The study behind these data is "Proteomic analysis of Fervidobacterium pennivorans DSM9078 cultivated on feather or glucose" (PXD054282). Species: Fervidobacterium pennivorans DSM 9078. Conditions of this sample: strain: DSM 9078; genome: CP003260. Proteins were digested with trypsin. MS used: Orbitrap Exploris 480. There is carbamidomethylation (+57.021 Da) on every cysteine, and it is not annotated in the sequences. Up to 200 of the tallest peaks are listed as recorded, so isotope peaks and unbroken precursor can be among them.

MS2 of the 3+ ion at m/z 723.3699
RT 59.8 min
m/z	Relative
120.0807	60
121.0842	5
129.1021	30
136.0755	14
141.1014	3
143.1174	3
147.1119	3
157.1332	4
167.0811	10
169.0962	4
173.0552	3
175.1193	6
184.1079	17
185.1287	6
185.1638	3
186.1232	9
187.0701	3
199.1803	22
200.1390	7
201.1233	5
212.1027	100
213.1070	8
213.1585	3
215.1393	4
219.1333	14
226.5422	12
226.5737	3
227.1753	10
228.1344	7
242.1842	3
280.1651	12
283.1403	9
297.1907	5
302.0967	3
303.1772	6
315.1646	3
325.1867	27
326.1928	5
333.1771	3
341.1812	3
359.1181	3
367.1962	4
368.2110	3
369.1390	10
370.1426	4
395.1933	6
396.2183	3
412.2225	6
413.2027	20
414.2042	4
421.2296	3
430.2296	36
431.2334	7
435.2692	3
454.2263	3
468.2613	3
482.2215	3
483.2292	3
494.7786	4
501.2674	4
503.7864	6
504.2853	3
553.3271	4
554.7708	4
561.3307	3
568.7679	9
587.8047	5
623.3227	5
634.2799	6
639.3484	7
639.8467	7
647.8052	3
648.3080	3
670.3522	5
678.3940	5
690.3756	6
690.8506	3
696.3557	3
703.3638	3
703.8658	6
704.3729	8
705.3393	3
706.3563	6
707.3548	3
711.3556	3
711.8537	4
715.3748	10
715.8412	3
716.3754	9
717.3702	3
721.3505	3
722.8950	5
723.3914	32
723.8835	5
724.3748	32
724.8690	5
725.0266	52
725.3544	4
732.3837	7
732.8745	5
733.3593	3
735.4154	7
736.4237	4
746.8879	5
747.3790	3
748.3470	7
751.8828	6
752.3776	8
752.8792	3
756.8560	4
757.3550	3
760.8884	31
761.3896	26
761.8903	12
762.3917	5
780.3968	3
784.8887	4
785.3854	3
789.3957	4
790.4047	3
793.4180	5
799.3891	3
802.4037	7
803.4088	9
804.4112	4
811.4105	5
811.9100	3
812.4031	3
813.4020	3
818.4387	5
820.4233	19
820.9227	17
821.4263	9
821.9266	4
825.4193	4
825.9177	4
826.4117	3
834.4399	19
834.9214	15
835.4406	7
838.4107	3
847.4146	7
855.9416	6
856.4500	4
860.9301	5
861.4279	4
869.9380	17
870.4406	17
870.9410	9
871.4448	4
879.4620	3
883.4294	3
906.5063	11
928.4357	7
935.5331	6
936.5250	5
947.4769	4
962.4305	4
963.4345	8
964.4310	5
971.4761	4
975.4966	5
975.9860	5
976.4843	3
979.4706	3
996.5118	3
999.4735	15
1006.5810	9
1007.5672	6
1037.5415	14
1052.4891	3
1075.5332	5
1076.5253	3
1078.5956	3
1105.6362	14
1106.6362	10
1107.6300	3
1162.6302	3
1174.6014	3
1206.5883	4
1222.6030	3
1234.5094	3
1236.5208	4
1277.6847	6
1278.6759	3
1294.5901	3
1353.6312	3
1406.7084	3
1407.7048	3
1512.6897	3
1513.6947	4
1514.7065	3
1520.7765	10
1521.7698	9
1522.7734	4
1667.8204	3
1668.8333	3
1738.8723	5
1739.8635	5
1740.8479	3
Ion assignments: y(2) 219.1333, y(3) 333.1771, y(4) 430.2296, y(5) 501.2674, y(20)^2 971.4761, b(2) 227.1753, b(7) 735.4154, b(7)^2 368.2110, b(9) 935.5331, b(9)^2 468.2613, b(10) 1006.5810, b(10)^2 503.7864, b(11) 1105.6362, b(11)^2 553.3271, b(13) 1277.6847, b(13)^2 639.3484, b(14) 1406.7084, b(14)^2 703.8658, b(15)^2 732.3837, b(16) 1520.7765, b(16)^2 760.8884, b(17) 1667.8204, b(18) 1738.8723, b(18)^2 869.9380, b(20)^2 975.4966, y(2)-H2O 201.1233, y(3)-H2O 315.1646, y(4)-H2O 412.2225, y(4)-NH3 413.2027, b(10)-H2O^2 494.7786, b(16)-H2O^2 751.8828, b(16)-NH3^2 752.3776, b(17)-H2O^2 825.4193, b(18)-H2O^2 860.9301, a(2) 199.1803, AVG internal 228.1344, APN internal 283.1403, GDE internal 302.0967, PNL internal 325.1867, GDEG internal 359.1181, imm F 120.0807, imm F 13C 121.0842, PNL internal 13C 326.1928, y(4)-NH3 13C 414.2042, y(4) 13C 431.2334, b(10)^2 13C 504.2853, b(13)^2 13C 639.8467, b(14)^2 13C 704.3729, b(7) 13C 736.4237, b(16)-NH3^2 13C 752.8792, b(16)^2 13C 761.3896, b(16)^2 13C2 761.8903, b(16)^2 13C3 762.3917, b(17)-H2O^2 13C 825.9177, b(18)-H2O^2 13C 861.4279, b(18)^2 13C 870.4406, b(18)^2 13C2 870.9410, b(18)^2 13C3 871.4448, b(11) 13C 1106.6362, b(11) 13C2 1107.6300, b(14) 13C 1407.7048, b(16) 13C 1521.7698, b(16) 13C2 1522.7734, b(17) 13C 1668.8333, b(18) 13C 1739.8635
Match: ILKDAGHVTAVGDEGGFAPNLS
Conf.: 99%
Modifications: none; Formula: C95H150N26O32; Calculated mass: 2167.0909 Da; Cleavages seen: 13 of 21; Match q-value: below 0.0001; Protein match: Enolase (eno, H9UEN1); Location: 193-214; Organism: Fervidobacterium pennivorans; Neutral mass: 2167.088 Da; Termini: one end was not made by the enzyme; Order taken from the database: K3-H7, V8-T9, G12-D13, L21-S22